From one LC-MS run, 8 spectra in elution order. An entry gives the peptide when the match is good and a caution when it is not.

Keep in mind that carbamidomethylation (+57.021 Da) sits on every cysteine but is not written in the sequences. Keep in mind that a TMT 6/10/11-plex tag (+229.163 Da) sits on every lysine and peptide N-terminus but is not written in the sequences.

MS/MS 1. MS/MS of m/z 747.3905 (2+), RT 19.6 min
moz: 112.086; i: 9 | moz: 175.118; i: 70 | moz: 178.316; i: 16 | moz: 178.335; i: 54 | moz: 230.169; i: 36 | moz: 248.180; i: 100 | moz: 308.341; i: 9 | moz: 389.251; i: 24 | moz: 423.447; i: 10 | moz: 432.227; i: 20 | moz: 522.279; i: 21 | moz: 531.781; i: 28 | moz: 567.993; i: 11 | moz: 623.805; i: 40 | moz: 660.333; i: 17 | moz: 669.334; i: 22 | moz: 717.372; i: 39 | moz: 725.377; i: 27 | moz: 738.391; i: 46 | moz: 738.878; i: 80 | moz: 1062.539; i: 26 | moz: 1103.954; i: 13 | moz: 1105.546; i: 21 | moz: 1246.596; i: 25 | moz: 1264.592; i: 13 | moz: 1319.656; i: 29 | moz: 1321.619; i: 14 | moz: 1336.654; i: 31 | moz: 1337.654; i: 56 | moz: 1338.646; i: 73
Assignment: no peptide assigned

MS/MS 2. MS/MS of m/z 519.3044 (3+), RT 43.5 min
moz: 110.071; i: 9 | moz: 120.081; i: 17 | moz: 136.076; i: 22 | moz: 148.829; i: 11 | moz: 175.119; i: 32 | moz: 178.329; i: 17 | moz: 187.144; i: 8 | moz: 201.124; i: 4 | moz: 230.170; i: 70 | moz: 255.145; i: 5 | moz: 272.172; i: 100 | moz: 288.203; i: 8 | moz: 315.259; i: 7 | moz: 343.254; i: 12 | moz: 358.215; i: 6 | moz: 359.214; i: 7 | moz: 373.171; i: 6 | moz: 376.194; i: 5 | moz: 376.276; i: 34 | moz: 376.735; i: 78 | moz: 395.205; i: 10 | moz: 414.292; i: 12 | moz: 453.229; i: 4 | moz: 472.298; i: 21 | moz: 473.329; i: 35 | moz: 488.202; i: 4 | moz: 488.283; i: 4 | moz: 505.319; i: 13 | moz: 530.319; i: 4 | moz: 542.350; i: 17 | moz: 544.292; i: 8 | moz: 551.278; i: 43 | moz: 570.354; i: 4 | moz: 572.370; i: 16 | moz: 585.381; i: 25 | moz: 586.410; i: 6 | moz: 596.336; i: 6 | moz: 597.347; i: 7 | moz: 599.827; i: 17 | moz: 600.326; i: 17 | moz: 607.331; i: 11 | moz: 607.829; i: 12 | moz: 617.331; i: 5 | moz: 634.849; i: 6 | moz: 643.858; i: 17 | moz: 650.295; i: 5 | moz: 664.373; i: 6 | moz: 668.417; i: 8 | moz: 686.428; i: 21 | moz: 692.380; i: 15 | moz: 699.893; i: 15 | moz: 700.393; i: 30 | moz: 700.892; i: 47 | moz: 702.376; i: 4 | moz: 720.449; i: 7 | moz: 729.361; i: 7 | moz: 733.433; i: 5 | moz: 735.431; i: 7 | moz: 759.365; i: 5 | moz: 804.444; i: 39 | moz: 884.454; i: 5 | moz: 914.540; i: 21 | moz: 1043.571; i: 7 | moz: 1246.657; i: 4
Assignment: LAQFDYGRK (possible)
Marked peaks:
- y(4)++, 376.735
- whole tag, 230.170
- b(5)+, 804.444
- y(1)+, 376.276
- Imm-Y, 136.076
- Imm-F, 120.081
- b(3)+, 542.350
- y(3)-NH3+, 572.370
- b(2)+, 414.292
- y(8)++ isotope, 607.829
- b(1)+, 343.254
- y(8)++, 607.331
- a(1)+, 315.259
- y(4)-NH3+, 735.431

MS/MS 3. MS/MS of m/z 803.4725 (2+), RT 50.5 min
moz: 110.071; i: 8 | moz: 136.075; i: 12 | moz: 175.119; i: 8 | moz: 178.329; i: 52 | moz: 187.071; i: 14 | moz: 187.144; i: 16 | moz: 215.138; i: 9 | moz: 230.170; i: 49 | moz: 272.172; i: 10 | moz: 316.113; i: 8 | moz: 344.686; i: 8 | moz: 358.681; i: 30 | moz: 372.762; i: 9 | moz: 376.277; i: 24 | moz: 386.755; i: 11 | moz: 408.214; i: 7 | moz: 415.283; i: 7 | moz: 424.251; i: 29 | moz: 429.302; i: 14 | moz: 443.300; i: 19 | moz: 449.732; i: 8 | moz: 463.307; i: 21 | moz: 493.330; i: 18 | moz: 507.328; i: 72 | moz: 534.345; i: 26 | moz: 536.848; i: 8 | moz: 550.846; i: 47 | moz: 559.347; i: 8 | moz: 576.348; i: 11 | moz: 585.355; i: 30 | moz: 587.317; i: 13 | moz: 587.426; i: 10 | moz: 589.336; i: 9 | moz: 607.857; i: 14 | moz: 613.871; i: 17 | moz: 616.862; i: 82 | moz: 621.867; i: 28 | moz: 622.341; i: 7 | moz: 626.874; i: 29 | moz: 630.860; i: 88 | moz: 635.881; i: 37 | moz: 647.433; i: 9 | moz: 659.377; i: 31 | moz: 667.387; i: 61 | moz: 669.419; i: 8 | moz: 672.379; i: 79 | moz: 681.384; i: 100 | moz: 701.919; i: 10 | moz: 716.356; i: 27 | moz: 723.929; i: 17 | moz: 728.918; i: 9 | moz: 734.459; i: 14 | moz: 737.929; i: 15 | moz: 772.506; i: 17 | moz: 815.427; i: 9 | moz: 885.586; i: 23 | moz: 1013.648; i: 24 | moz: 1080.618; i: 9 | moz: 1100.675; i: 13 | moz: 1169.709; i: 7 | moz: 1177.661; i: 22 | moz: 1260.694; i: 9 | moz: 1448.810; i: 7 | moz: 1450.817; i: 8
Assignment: KGGALQSCTII (likely)
Marked peaks:
- b(9)++, 681.384
- b(8)++, 630.860
- b(9)-H2O++, 672.379
- b(6)++, 507.328
- whole tag, 230.170
- b(7)++, 550.846
- b(6)+, 1013.648
- b(5)+, 885.586
- b(5)++, 443.300
- b(4)+, 772.506
- b(10)++, 737.929
- b(7)+, 1100.675
- b(1)+, 587.426
- b(10)-H2O++, 728.918
- b(8)+, 1260.694
- b(8)-NH3++, 622.341

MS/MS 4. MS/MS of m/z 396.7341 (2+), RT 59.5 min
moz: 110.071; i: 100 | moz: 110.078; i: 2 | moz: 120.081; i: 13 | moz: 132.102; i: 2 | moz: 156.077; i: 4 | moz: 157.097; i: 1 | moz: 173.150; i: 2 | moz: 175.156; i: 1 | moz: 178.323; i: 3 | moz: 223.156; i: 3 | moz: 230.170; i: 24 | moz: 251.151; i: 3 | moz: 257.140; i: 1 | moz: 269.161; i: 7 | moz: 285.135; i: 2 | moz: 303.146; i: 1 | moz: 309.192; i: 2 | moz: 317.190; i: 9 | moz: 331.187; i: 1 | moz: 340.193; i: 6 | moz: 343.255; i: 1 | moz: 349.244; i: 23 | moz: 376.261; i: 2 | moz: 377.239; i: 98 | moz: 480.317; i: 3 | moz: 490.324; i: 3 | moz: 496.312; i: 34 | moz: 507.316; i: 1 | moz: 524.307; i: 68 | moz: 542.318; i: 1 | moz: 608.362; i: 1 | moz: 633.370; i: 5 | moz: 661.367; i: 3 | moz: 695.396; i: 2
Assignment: unknown

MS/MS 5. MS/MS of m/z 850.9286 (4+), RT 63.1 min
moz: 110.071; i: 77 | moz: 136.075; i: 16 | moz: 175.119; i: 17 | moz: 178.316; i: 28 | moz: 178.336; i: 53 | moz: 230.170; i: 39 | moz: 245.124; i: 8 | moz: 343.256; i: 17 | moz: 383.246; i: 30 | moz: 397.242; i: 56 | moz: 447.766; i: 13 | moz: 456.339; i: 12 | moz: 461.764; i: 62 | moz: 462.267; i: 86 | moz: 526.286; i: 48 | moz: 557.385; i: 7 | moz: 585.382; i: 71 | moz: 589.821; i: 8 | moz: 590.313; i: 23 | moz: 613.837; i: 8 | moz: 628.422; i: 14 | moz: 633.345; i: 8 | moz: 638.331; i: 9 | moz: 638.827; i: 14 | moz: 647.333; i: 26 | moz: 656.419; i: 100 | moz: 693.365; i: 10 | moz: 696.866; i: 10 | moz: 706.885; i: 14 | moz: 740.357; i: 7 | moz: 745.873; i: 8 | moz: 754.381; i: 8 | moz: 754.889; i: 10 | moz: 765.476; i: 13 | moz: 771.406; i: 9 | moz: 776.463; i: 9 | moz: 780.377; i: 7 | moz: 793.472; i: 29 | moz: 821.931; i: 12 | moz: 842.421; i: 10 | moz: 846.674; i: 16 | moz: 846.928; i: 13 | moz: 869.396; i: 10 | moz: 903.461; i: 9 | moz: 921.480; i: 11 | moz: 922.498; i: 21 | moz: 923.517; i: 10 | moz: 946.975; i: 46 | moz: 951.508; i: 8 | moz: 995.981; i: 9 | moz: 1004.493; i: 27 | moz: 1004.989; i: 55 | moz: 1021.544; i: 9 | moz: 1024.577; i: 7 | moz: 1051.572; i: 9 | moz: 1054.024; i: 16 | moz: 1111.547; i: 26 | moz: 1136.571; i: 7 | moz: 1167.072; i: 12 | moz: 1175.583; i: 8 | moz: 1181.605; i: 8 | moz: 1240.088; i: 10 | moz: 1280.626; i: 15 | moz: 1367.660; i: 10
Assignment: unassigned

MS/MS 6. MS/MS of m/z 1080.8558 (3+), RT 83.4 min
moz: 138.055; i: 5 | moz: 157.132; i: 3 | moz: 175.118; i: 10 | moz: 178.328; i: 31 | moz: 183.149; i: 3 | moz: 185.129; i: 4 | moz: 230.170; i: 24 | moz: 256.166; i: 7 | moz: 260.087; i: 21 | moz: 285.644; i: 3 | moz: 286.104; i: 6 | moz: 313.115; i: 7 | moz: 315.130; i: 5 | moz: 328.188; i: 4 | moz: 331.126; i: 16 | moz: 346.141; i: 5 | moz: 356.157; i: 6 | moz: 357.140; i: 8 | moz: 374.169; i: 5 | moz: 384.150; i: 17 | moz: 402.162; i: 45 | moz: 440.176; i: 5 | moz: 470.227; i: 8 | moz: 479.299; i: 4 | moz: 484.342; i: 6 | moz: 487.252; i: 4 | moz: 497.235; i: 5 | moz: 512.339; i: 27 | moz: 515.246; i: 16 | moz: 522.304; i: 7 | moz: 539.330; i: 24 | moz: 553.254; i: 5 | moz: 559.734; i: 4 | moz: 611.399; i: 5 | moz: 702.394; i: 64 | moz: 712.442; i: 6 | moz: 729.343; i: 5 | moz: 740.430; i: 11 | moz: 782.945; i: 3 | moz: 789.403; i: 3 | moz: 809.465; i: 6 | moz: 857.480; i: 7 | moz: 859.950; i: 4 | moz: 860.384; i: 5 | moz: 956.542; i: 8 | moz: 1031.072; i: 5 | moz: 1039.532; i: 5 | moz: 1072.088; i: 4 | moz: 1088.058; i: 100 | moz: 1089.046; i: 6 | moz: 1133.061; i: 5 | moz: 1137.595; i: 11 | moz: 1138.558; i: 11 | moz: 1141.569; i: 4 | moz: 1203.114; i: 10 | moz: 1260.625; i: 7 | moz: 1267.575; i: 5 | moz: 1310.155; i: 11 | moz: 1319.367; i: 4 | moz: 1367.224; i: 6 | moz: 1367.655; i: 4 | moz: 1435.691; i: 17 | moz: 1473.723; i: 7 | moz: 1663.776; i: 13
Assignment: none found

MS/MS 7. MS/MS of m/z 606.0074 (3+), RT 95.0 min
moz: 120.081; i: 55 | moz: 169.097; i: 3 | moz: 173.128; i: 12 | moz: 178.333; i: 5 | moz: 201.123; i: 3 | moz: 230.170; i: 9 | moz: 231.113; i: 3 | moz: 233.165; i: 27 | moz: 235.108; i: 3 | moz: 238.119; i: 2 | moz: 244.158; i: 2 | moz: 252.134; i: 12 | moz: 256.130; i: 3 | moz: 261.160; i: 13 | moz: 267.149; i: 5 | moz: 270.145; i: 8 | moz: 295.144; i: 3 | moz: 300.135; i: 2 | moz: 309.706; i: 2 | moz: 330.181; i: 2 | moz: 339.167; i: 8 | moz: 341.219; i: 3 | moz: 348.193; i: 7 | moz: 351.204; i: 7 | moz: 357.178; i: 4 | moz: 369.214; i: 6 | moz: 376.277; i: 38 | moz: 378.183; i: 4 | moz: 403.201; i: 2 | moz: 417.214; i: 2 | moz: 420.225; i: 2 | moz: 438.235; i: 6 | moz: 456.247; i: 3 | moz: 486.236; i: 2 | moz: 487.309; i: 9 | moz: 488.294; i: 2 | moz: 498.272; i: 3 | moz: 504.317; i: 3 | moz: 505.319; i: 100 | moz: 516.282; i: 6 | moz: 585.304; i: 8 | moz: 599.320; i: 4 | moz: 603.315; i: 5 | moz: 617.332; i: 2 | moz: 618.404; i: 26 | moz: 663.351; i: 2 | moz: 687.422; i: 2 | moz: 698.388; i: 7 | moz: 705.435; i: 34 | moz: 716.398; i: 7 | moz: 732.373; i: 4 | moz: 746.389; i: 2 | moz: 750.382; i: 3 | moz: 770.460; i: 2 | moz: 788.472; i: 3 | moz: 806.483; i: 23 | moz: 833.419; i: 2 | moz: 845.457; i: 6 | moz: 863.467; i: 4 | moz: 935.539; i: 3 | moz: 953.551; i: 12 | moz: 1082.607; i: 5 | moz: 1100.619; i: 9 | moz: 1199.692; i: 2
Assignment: none found

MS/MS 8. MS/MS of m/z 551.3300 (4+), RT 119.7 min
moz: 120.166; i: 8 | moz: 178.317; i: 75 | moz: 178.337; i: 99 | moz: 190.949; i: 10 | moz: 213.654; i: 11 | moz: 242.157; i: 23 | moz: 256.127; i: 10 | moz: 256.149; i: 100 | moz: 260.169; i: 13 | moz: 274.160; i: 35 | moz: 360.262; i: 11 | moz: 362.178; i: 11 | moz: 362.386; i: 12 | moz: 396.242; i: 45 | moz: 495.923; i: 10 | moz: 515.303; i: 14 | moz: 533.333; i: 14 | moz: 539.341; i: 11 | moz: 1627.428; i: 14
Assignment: unknown

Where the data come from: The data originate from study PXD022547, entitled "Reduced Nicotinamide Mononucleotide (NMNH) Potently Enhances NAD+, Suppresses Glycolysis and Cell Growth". The sample material stems from Homo sapiens. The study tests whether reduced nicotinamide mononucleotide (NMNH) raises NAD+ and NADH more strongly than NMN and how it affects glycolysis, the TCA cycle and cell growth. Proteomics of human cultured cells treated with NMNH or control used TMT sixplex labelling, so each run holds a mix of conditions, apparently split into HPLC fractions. Experimental condition: material: cultured cells. Peptides were produced with trypsin as the protease. The instrument was Orbitrap Fusion Lumos, and the fragmentation method was HCD.